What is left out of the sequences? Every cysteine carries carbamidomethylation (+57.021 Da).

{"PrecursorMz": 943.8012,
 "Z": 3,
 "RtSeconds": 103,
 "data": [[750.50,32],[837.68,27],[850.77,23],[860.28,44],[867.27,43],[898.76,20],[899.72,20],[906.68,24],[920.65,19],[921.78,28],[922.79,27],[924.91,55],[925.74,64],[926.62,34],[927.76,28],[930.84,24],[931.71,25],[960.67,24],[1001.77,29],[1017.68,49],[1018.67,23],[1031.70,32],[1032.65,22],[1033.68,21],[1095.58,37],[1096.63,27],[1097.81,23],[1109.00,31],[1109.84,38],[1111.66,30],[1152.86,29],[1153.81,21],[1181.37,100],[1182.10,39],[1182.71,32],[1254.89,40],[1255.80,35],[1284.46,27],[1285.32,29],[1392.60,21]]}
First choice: LM[Oxidation]PEFWQFPTVSM[Dioxidation]GLGPIGAIYQAK
Confidence: doubtful, 25%
Other possibilities: LMPEFW[Oxidation]QFPTVSM[Dioxidation]GLGPIGAIYQAK (doubtful, 5%); something else (leaning, 70%)
Precursor neutral mass: 2828.382 Da
Fragment assignments (first sequence): y7 = 750.50 | b14++ = 850.77 | y9 = 960.67 | y10 = 1017.68 | y10 M+1 = 1018.67 | b18-H2O++ = 1031.70 | b8 = 1095.58 | b8 M+1 = 1096.63 | y23++ = 1285.32 | b11 = 1392.60

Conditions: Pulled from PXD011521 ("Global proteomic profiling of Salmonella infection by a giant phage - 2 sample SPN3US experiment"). Peptides were produced with trypsin as the protease. MS used: LTQ Orbitrap Velos. MS2 resolution: low (0.5 m/z tolerance).